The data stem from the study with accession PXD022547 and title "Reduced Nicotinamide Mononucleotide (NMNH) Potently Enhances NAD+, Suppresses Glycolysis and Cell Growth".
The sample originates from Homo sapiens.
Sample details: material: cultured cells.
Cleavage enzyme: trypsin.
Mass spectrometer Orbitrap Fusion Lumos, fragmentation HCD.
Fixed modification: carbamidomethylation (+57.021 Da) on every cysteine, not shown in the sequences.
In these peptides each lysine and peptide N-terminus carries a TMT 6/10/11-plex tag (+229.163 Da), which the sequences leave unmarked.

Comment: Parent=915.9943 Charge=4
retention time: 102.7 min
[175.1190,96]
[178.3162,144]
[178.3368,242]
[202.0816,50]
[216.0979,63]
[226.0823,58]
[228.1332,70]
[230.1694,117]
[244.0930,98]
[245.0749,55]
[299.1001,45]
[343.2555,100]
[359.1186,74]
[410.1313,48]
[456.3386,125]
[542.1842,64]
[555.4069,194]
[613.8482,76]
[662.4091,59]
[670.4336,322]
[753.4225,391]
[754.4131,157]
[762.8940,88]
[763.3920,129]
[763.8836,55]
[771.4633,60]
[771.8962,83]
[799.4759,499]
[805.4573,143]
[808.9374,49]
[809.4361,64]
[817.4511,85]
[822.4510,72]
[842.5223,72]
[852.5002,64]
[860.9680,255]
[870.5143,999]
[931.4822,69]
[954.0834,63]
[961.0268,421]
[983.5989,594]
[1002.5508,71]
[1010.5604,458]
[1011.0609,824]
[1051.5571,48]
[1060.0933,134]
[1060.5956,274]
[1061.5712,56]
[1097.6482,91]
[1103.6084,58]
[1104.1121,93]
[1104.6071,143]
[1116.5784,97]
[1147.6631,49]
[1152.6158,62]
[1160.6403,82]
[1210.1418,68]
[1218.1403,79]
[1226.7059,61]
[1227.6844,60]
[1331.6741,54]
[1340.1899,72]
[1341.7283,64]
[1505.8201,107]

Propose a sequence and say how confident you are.
LIVDEAINEDNSVVSLSQPKMDELQLFR [99%]

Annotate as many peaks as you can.
mz,ion
175.12,y(1)
805.46,y(6)
753.42,y(10)++
817.45,y(11)++
860.97,y(12)++
961.03,y(14)++
1010.56,y(15)++
1060.09,y(16)++
1103.61,y(17)++
1160.64,y(18)++
1218.14,y(19)++
343.26,b(1)
456.34,b(2)
555.41,b(3)
670.43,b(4)
799.48,b(5)
870.51,b(6)
983.60,b(7)
1097.65,b(8)
808.94,y(11)-NH3++
852.50,b(6)-H2O
842.52,a(6)
202.08,int NS
216.10,int SQ
226.08,int NE-H2O
228.13,int IN
244.09,int NE
245.07,int DE
359.12,int NED
230.17,intact tag
809.44,y(11)-NH3++ isotope
1011.06,y(15)++ isotope
1060.60,y(16)++ isotope
1104.11,y(17)++ isotope
1104.61,y(17)++ 2nd isotope

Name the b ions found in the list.
b1, b2, b3, b4, b5, b6, b7 and b8.

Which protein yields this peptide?
Transitional endoplasmic reticulum ATPase (VCP, P55072), residues 26 to 53.

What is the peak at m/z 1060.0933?
The ion y(16)++ accounts for m/z 1060.0933: the last 16 residues (VVSLSQPKMDELQLFR), charge 2+.

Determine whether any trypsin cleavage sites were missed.
Yes: after K20 (1 in all).